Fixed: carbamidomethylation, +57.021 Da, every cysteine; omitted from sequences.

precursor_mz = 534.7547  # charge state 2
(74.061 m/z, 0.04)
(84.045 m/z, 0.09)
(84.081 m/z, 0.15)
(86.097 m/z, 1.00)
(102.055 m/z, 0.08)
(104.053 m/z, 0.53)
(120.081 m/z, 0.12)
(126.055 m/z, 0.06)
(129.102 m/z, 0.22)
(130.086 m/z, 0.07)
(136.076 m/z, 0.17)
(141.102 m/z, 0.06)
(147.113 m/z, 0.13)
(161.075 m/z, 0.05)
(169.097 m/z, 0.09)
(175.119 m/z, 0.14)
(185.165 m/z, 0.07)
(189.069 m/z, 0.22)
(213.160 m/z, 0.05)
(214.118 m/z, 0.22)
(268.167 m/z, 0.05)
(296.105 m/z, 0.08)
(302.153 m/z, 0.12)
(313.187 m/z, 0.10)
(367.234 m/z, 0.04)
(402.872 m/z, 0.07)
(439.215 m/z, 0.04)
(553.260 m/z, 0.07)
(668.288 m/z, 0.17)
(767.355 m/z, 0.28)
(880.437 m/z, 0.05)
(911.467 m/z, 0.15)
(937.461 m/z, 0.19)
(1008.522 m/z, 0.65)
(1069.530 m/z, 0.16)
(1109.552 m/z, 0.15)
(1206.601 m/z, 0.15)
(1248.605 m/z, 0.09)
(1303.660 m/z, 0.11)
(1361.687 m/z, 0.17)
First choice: MGIVDNYEK [near certain]
Precursor mass error: -0.8 ppm; Cleavages seen: 7 of 8; Source protein: Ubiquitin-like modifier-activating enzyme 5 (NEMVEDRAFT_v1g189522, A7SGA5); Taxon: Nematostella vectensis; Precursor neutral mass: 1067.495 Da
Ion assignments:
84.045,immonium E-H2O
84.081,immonium K-NH3
86.097,immonium L/I
102.055,immonium E
104.053,immonium M
129.102,y1-H2O
130.086,y1-NH3
136.076,immonium Y
147.113,y1
161.075,a2
185.165,IV-CO internal
189.069,b2
213.160,IV internal
302.153,b3
439.215,y3
553.260,y4
668.288,y5
767.355,y6
880.437,y7
937.461,y8

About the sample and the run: organism=Nematostella vectensis. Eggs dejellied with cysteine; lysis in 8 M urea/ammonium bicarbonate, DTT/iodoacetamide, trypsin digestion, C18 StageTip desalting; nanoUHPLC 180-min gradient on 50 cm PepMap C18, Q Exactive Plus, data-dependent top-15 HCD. Proteolysis: trypsin. The software merged each recognised isotope cluster into one peak at charge 1.